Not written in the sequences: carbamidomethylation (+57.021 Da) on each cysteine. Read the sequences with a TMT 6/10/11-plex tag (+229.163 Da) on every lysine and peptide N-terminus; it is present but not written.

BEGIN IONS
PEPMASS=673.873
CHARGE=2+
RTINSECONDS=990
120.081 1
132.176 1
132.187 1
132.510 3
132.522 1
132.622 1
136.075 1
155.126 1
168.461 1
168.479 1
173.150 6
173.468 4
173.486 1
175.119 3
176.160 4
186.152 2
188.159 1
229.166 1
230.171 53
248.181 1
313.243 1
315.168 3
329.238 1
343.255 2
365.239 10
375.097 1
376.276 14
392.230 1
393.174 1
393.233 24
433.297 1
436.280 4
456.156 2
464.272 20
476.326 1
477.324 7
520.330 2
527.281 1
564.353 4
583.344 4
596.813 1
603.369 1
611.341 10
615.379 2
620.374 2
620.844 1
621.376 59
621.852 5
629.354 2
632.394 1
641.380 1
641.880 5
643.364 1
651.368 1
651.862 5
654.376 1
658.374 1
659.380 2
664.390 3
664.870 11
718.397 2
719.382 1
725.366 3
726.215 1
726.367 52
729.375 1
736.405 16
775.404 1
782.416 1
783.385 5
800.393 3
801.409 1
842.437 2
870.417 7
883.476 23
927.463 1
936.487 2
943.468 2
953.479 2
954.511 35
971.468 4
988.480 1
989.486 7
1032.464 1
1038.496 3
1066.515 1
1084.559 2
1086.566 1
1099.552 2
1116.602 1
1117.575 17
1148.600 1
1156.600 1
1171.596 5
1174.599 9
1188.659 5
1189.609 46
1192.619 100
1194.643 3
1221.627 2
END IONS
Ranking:
1. YAFDGSTK (prob. 99%)
Modifications: only the fixed ones | Chemical formula: C56[13C]8H97N11[15N]2O18 | Calculated mass: 1345.7284 Da | Bond coverage: 7 of 7 | Protein match: Peptidase M11 gametolysin domain-containing protein (CHLRE_13g605200v5, A0A2K3D1D8) | Protein positions: 374-381 | Organism: Chlamydomonas reinhardtii | Observed mass: 1345.731 Da
Ion assignments:
120.081	F immonium
136.075	Y immonium
230.171	cleaved tag
365.239	a1
376.276	y1
393.233	b1
436.280	a2
464.272	b2
477.324	y2
564.353	y3
583.344	a3
603.369	y4-18
611.341	b3
621.376	y4
664.870	precursor-18(2+)
718.397	y5-18
719.382	y5-17
726.367	b4
736.405	y5
783.385	b5
870.417	b6
883.476	y6
943.468	a7
954.511	y7
971.468	b7

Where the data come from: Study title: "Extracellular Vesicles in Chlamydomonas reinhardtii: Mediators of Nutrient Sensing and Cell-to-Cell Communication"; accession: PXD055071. Sample: Chlamydomonas reinhardtii. Conditions of this sample: material: extracellular vesicles from culture medium. Protein digestion was performed with trypsin. Fragmentation by HCD; spectra measured on Orbitrap Fusion.